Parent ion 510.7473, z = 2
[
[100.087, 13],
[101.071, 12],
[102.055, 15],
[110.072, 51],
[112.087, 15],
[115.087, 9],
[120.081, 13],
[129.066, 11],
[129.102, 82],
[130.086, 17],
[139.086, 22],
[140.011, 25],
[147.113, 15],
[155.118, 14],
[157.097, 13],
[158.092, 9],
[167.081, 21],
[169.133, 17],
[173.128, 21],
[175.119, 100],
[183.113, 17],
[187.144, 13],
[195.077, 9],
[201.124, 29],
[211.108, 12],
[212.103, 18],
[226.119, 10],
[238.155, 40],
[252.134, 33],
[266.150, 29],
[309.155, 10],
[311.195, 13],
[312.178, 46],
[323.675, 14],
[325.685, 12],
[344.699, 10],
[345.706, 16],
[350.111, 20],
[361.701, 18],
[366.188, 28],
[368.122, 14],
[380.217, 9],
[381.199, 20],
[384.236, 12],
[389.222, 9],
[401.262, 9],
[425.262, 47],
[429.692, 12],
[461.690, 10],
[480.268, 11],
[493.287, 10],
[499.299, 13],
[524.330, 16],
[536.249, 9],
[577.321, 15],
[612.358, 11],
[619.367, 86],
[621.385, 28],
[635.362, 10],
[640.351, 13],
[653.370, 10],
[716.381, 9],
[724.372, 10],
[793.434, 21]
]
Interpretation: KAS[+79.9663]RWHR (very high)
Modified residues: phosphorylation on S3
Elemental formula: C41H66N17O12P
Backbone bonds with an ion: 2 of 6
Measured neutral mass: 1019.480 Da
Order not shown by the fragments: K1-W5
Ions assigned: 110.072 [immonium H], 112.087 [immonium R-NH3], 158.092 [y1-NH3], 175.119 [y1], 183.113 [b2-NH3], 312.178 [y2], 350.111 [b3-NH3], 425.262 [b4-H3PO4]

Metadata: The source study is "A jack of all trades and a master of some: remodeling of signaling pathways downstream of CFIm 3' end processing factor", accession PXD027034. Sample species: Homo sapiens. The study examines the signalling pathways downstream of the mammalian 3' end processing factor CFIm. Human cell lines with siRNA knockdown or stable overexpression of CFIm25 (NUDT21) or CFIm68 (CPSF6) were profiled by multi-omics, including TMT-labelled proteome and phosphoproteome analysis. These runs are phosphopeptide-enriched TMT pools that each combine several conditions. The experiment used Q Exactive HF as its mass spectrometer.